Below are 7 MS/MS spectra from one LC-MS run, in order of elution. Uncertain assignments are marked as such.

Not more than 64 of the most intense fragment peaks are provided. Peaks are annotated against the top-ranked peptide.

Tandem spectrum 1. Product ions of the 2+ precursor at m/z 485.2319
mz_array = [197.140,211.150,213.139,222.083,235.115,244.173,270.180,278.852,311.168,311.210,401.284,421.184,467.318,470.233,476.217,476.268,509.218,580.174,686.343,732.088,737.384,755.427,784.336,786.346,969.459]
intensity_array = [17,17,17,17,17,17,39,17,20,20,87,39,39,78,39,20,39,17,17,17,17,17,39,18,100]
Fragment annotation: none made
Call: no confident match

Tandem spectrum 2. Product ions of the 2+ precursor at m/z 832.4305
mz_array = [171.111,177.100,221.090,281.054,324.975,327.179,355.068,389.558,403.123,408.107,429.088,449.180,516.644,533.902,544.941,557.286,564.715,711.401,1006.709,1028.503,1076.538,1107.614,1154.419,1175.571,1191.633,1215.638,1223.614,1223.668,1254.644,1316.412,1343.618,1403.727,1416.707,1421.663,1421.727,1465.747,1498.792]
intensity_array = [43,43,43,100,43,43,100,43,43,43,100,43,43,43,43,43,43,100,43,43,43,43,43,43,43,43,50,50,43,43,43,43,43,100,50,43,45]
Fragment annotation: [(711.401, "y7+"), (1223.614, "y12+"), (1421.727, "y14+"), (1416.707, "b14+"), (1403.727, "y14-H2O+")]
Call: ELPTPVSNDPPTPATK, probability 0.70; alternatively anything else, probability 0.30

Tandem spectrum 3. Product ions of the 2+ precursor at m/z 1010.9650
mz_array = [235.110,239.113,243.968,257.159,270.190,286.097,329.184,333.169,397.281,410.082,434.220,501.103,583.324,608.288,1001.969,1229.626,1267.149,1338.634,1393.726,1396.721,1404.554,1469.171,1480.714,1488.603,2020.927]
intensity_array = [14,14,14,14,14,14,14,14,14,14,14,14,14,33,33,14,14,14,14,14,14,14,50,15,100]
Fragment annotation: [(434.220, "y4+"), (1480.714, "y13+"), (239.113, "b2+"), (1001.969, "precursor-H2O++"), (2020.927, "precursor+")]
Call: HTGGTSPDSGEWVYITGEK, probability 0.60; alternatively anything else, probability 0.40

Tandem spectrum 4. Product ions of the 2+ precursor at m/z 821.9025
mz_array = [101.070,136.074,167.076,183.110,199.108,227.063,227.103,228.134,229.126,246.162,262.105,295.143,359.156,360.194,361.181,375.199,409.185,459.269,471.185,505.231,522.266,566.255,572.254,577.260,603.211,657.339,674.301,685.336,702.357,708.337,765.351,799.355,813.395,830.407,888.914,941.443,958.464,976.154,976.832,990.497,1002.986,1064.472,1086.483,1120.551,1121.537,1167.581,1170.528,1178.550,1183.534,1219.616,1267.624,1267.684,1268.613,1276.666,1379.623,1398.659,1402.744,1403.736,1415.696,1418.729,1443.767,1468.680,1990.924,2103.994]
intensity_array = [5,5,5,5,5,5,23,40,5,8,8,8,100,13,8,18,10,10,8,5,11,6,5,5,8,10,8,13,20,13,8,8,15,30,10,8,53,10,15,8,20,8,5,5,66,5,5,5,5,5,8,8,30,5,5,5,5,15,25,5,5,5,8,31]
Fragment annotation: none made
Call: unassigned

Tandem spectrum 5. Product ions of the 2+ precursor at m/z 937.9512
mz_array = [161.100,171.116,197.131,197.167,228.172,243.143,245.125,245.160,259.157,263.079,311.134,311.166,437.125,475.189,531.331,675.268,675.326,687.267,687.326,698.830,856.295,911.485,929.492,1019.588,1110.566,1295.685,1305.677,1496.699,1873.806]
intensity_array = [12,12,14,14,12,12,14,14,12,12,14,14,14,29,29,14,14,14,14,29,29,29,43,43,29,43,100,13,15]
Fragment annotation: none made
Call: unidentified

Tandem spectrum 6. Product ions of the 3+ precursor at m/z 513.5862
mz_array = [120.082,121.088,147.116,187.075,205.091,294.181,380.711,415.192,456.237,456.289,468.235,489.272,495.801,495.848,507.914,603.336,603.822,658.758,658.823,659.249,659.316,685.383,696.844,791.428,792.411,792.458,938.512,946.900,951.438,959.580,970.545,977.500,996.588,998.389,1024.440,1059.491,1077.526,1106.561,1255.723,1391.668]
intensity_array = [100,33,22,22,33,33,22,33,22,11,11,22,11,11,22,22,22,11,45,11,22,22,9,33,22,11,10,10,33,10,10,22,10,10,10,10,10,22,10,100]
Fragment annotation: [(294.181, "y2+"), (791.428, "y6+"), (977.500, "y7+"), (1106.561, "y8+"), (1391.668, "y11+"), (658.823, "y10-H2O++"), (659.316, "y10-NH3++"), (415.192, "b4-H2O+"), (507.914, "precursor-NH3+++"), (120.082, "imm. F")]
Call: FGEVEWHNVFFK, probability 0.65; alternatively anything else, probability 0.35

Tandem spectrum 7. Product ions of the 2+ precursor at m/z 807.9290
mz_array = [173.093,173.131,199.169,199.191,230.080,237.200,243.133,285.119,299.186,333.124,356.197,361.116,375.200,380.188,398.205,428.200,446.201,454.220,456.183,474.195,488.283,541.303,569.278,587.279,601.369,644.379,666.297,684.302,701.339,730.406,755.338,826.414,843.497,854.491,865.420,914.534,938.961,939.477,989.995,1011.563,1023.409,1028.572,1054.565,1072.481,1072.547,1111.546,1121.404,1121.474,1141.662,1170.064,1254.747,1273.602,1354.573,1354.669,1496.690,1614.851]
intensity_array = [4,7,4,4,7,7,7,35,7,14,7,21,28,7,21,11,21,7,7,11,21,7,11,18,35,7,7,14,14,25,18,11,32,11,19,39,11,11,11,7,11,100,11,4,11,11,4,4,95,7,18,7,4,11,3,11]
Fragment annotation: none made
Call: none found

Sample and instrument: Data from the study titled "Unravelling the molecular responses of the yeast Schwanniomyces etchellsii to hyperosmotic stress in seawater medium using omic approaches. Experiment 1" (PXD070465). The sample: organism: Schwanniomyces etchellsii; strain: CECT 11406; material: yeast cells. Digestion: trypsin. Spectra were acquired on TripleTOF 6600+.